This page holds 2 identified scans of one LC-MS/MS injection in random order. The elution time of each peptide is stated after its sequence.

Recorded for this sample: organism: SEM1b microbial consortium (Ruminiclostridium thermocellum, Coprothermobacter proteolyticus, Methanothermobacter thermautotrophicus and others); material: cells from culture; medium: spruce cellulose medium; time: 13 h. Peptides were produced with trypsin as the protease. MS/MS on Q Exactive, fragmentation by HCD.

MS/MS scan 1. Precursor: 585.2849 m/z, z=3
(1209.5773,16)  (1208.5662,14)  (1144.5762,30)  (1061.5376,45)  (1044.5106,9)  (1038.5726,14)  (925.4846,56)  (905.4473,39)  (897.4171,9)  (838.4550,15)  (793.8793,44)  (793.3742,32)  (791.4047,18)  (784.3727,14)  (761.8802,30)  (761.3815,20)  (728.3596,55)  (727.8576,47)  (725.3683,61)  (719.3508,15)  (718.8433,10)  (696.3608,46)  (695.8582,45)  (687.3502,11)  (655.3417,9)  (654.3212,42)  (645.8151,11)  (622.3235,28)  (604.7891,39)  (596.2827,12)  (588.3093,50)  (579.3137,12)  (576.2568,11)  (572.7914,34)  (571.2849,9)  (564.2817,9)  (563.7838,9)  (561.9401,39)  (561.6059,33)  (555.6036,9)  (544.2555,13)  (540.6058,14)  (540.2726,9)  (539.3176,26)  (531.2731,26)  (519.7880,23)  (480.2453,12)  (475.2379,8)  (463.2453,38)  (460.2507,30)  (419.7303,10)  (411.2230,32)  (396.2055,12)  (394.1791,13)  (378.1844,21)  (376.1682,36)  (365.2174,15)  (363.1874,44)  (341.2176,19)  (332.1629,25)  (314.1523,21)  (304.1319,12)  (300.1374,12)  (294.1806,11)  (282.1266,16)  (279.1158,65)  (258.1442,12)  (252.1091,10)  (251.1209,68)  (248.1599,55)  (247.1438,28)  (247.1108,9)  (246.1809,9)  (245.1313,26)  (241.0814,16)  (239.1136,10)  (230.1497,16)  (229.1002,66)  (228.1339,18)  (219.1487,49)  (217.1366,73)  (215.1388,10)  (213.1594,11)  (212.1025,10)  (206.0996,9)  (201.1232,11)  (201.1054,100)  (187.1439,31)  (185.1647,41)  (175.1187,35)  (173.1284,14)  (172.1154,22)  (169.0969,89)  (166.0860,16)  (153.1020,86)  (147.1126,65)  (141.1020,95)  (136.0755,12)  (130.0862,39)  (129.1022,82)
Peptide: APMFVM[Oxidation]GVNHDKYTK
Estimated probability: 99%
Fragment ions: 147.11 [y1], 248.16 [y2], 411.22 [y3], 539.32 [y4], 791.40 [y6], 396.21 [y6^2], 905.45 [y7], 1061.54 [y9], 531.27 [y9^2], 1208.57 [y10], 604.79 [y10^2], 654.32 [y11^2], 727.86 [y12^2], 793.37 [y13^2], 561.61 [y14^3], 169.10 [b2], 300.14 [b3], 129.10 [y1-H2O], 130.09 [y1-NH3], 230.15 [y2-H2O], 1044.51 [y9-NH3], 1144.58 [y10-CH4SO], 572.79 [y10-CH4SO^2], 622.32 [y11-CH4SO^2], 645.82 [y11-NH3^2], 695.86 [y12-CH4SO^2], 719.35 [y12-NH3^2], 761.38 [y13-CH4SO^2], 784.37 [y13-H2O^2], 282.13 [b3-H2O], 141.10 [a2], 304.13 [internal VM[Oxidation]G], 376.17 [internal PMF], 378.18 [internal MFV], 394.18 [internal FVM[Oxidation]], 475.24 [internal PMFV], 136.08 [immonium Y], 561.94 [y14^3 iso1], 696.36 [y12-CH4SO^2 iso1], 728.36 [y12^2 iso1], 761.88 [y13-CH4SO^2 iso1], 793.88 [y13^2 iso1], 1209.58 [y10 iso1]
RT (min): 13.7

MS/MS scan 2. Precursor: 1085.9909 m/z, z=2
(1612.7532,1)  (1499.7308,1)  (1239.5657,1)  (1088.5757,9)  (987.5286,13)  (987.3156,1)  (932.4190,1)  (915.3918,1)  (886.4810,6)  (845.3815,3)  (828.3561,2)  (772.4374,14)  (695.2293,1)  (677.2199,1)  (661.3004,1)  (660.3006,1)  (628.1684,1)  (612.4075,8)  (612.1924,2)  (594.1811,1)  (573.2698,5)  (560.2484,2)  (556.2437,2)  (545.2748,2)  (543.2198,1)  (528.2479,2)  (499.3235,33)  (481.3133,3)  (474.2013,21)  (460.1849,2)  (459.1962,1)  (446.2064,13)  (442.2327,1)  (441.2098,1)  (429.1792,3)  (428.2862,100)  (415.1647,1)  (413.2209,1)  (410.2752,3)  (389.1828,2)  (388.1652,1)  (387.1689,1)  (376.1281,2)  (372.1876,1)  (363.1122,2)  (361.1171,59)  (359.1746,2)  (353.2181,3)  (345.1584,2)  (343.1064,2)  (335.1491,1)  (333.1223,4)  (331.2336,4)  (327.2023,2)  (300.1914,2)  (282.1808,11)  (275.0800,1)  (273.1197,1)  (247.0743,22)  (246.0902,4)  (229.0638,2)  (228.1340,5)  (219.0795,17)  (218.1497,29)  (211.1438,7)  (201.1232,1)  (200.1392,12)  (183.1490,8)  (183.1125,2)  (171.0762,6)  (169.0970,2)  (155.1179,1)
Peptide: DMNIVSNASC[Trioxidation]TTNC[Carbamidomethyl]LAPIAK
Estimated probability: 90%
Fragment ions: 218.15 [y2], 331.23 [y3], 428.29 [y4], 499.32 [y5], 612.41 [y6], 772.44 [y7], 886.48 [y8], 987.53 [y9], 1088.58 [y10], 1239.57 [y11], 247.07 [b2], 361.12 [b3], 474.20 [b4], 573.27 [b5], 660.30 [b6], 845.38 [b8], 932.42 [b9], 200.14 [y2-H2O], 201.12 [y2-NH3], 410.28 [y4-H2O], 229.06 [b2-H2O], 343.11 [b3-H2O], 556.24 [b5-NH3], 828.36 [b8-NH3], 915.39 [b9-NH3], 219.08 [a2], 333.12 [a3], 446.21 [a4], 545.27 [a5], 169.10 [internal AP], 183.15 [internal PI-CO], 211.14 [internal PI], 228.13 [internal NI], 246.09 [internal MN], 273.12 [internal SNA], 275.08 [internal NC[Carbamidomethyl]], 282.18 [internal LAP], 300.19 [internal IVS], 327.20 [internal NIV], 345.16 [internal C[Carbamidomethyl]LA], 353.22 [internal APIA], 359.17 [internal MNI], 372.19 [internal VSNA], 376.13 [internal TNC[Carbamidomethyl]], 388.17 [internal NC[Carbamidomethyl]L]
RT (min): 43.7